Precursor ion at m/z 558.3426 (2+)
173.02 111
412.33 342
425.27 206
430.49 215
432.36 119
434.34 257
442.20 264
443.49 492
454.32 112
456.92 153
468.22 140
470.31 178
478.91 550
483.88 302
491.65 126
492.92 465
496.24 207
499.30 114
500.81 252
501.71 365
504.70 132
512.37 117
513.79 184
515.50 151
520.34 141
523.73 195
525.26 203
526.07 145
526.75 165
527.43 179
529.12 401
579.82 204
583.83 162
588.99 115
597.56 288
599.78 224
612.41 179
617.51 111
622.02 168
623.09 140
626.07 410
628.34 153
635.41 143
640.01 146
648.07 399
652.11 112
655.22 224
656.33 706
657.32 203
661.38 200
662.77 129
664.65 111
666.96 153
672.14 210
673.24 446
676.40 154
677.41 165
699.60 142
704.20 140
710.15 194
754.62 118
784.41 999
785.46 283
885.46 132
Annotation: 500.81 -> y9++ | 442.20 -> b4 | 656.33 -> b6 +TL | 784.41 -> b7 +K | 885.46 -> b8 +T | 443.49 -> b8++ | 492.92 -> b9++ +V | 425.27 -> b4-NH3 | 525.26 -> b5-H2O | 657.32 -> b6 iso1 | 785.46 -> b7 iso1
ID: DAVRTLKTVI
Match confidence: very high
Elemental formula: C49H90N14O15
Theoretical neutral mass: 1114.6710 Da
Precursor error: -0.3 ppm
Intensity explained: 29%
Cleavages seen: 6 of 9
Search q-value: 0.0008
Source protein: Ran GTPase-activating protein 1 (rna1, P41391)
Residues: 289-298
Organism: Schizosaccharomyces pombe
Residues whose order the peaks leave open: A2-R4, T5-L6

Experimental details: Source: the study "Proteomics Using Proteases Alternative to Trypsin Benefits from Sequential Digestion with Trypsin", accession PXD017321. Taxonomy: Schizosaccharomyces pombe OY26. Sample details: strain: oy26; material: whole cell lysate; extract: in-gel digest with AspN. The peptides result from digestion with Asp-N. Measured on LTQ Orbitrap Elite (CID). Expect fragment mass errors of up to 0.5 m/z.